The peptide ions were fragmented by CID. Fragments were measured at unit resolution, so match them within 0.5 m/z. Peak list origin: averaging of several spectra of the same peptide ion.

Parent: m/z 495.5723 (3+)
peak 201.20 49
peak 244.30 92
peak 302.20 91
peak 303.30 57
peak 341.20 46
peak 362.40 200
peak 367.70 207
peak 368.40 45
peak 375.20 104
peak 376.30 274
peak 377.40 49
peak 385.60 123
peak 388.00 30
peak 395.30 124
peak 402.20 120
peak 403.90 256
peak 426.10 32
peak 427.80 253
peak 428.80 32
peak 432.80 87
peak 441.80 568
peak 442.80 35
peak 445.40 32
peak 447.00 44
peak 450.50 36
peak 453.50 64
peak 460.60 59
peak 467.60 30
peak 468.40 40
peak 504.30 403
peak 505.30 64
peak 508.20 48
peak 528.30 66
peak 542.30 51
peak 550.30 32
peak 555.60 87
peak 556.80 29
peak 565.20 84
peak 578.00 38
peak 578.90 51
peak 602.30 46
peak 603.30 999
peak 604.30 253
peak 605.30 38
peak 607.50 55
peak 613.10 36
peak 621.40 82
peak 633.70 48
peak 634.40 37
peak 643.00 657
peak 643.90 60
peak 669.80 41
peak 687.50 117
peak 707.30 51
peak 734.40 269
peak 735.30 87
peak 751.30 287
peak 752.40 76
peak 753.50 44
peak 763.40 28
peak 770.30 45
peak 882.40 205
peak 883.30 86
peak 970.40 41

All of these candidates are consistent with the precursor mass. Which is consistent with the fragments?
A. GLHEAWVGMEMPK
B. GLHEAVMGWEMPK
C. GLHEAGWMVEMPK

It is C, GLHEAGWMVEMPK. Number of matched b and y ions: 8 for A, 8 for B and 17 for C.

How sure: 0.99
Interpreted peaks: 244.30 [y2] | 375.20 [y3] | 504.30 [y4] | 603.30 [y5] | 302.20 [y5^2] | 734.40 [y6] | 367.70 [y6^2] | 508.20 [b5] | 565.20 [b6] | 751.30 [b7] | 376.30 [b7^2] | 882.40 [b8] | 441.80 [b8^2] | 555.60 [b10^2] | 621.40 [b11^2] | 669.80 [b12^2] | 432.80 [b8-H2O^2] | 505.30 [y4 iso1] | 604.30 [y5 iso1] | 735.30 [y6 iso1] | 752.40 [b7 iso1] | 883.30 [b8 iso1]